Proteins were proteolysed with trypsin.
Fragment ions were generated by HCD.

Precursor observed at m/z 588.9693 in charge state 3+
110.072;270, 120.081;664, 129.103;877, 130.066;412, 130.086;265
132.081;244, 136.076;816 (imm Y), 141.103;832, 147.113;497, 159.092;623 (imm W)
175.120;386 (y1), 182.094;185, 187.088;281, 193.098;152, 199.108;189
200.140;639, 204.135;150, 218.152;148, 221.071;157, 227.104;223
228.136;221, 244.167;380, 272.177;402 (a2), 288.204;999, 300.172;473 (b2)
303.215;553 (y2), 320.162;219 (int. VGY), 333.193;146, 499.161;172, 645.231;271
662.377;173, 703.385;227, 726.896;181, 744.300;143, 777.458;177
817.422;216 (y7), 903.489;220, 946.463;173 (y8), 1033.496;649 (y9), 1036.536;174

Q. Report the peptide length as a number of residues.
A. 15 residues long.

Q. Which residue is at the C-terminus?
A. Arginine, R.

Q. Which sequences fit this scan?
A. LWVGYISENGDIDKR
Certainty: 99%

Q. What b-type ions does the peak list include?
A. b2.